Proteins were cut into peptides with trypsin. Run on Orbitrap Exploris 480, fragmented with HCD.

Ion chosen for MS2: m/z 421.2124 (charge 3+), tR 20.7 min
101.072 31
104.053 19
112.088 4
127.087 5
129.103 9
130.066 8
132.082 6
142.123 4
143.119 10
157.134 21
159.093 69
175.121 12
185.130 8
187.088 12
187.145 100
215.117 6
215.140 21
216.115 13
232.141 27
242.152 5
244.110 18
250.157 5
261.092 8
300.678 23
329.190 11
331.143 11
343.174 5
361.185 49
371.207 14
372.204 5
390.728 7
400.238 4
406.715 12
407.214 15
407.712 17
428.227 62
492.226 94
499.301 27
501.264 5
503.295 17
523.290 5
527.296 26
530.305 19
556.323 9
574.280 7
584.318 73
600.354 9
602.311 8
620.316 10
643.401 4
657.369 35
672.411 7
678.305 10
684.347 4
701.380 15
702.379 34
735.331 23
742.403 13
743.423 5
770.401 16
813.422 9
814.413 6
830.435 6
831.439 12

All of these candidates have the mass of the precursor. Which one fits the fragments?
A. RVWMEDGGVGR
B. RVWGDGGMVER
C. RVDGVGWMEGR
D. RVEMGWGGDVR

Choice C (RVDGVGWMEGR).

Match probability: 99%
Peak assignments: {"104.053": "imm. M", "112.088": "imm. R-17", "159.093": "imm. W", "175.121": "y1", "215.117": "y2-17", "216.115": "int(GW-28)", "232.141": "y2", "244.110": "int(GW)", "261.092": "int(ME)", "331.143": "y5-17^2", "343.174": "y3-18", "361.185": "y3", "371.207": "b3", "428.227": "b4", "492.226": "y4", "499.301": "a5", "527.296": "b5", "556.323": "a6", "584.318": "b6", "678.305": "y5", "735.331": "y6", "742.403": "a7", "770.401": "b7"}